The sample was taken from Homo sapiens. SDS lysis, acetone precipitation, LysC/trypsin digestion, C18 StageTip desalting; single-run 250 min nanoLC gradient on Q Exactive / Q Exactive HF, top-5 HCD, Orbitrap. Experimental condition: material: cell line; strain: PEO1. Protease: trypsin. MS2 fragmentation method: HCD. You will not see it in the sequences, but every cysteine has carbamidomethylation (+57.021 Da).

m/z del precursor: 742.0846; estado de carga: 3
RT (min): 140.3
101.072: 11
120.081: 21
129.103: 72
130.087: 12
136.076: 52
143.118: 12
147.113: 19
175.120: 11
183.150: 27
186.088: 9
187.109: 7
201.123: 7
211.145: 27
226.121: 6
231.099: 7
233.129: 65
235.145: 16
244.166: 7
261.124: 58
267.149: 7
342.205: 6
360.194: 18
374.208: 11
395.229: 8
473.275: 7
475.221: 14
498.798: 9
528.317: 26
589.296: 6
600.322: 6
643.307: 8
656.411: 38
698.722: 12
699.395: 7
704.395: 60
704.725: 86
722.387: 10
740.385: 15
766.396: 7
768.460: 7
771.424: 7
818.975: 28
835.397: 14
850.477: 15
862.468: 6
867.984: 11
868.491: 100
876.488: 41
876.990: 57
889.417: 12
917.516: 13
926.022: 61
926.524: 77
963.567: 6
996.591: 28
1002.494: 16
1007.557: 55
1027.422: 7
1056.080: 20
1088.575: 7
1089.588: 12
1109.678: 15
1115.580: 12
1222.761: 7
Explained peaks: [(147.113, "y1 +K"), (528.317, "y5"), (656.411, "y6 +K"), (868.491, "y8 +PD"), (996.591, "y9 +K"), (498.798, "y9^2"), (1109.678, "y10 +I"), (1222.761, "y11 +L"), (768.460, "y14^2 +QGQ"), (818.975, "y15^2 +T"), (876.488, "y16^2 +D"), (926.022, "y17^2 +V"), (1007.557, "y18^2 +Y"), (1056.080, "y19^2 +P"), (704.395, "y19^3"), (211.145, "b2 +IP"), (374.208, "b3 +Y"), (473.275, "b4 +V"), (1002.494, "b9"), (1115.580, "b10 +L"), (129.103, "y1-H2O"), (130.087, "y1-NH3"), (850.477, "y8-H2O"), (867.984, "y16-NH3^2"), (917.516, "y17-NH3^2"), (183.150, "a2"), (186.088, "int QG"), (233.129, "int PY-CO"), (261.124, "int PY"), (360.194, "int PYV"), (475.221, "int PYVD"), (101.072, "imm(Q)"), (136.076, "imm(Y)"), (704.725, "y19^3 isotope"), (876.990, "y16^2 isotope"), (926.524, "y17^2 isotope")]
ID: IPYVDTQGQLIKPDKPNGIK (0.99)
Modifications: none
Formula: C101H166N26O30
Backbone bonds with an ion: 13 of 19
Protein match: UDP-N-acetylhexosamine pyrophosphorylase (UAP1, Q16222)
Organism: Homo sapiens
Neutral mass: 2223.232 Da